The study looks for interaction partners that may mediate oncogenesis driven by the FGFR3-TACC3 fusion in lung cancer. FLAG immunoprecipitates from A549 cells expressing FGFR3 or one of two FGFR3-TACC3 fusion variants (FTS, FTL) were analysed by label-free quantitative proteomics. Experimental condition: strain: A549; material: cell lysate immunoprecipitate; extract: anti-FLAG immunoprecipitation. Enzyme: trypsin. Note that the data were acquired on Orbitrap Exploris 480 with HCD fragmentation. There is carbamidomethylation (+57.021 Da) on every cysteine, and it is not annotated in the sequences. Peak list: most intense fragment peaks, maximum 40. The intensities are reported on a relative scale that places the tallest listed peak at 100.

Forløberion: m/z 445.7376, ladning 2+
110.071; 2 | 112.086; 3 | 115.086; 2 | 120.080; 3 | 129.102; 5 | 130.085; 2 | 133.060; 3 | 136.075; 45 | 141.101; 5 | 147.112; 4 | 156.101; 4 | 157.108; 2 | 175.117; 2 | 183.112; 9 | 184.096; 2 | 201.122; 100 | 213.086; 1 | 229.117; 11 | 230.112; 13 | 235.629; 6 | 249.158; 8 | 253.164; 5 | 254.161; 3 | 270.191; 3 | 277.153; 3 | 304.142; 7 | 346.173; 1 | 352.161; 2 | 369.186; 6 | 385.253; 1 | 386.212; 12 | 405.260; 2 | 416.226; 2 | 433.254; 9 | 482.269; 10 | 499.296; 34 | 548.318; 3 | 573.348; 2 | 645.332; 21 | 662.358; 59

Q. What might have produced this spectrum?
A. DLYIRPN (prob. 99%)

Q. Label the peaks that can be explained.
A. a2 at 201.122; y5 at 662.358; Imm-Y at 136.075; y4 at 499.296; y5-NH3 at 645.332; y2 at 230.112; y3 at 386.212; b2 at 229.117; y4-NH3 at 482.269; internal YIR at 433.254; internal LY-CO at 249.158; y3-NH3 at 369.186; internal RP at 254.161; internal IR at 270.191; y1 at 133.060; internal LY at 277.153; Imm-R-NH3 at 112.086; y2-NH3 at 213.086

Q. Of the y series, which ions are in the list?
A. y1, y2, y3, y4 and y5.